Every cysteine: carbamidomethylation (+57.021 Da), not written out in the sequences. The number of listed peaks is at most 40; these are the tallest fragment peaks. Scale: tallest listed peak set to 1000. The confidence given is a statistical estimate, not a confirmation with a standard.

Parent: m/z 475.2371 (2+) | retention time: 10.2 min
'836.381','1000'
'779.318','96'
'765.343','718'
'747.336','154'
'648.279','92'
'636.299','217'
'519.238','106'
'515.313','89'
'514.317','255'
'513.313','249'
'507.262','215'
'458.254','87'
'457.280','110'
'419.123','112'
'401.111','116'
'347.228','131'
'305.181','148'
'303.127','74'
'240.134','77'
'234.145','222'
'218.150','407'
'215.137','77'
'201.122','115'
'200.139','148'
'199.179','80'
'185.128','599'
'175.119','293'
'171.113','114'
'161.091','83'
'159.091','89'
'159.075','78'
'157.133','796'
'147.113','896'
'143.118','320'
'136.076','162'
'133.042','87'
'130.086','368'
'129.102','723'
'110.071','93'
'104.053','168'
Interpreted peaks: y1 at 147.113 | y2 at 234.145 | y3 at 347.228 | y4 at 507.262 | y5 at 636.299 | y6 at 765.343 | y7 at 836.381 | b2 at 185.128 | y1-H2O at 129.102 | y1-NH3 at 130.086 | y6-H2O at 747.336 | a2 at 157.133 | internal LS at 201.122 | internal EEC-H2O at 401.111 | internal EEC at 419.123 | immonium C(cam) at 133.042
Top hit: IAEECLSK (confidence 0.99)
PTMs: only the fixed ones
Molecular formula: C39H68N10O15S
Calculated mass: 948.4586 Da
Intensity explained: 65%
Bond coverage: 7 of 7

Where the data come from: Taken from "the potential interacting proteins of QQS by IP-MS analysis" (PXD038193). This sample is of Arabidopsis thaliana origin. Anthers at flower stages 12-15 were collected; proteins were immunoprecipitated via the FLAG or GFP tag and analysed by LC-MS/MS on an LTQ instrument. Protease: trypsin. Instrument: LTQ (fragmentation by HCD).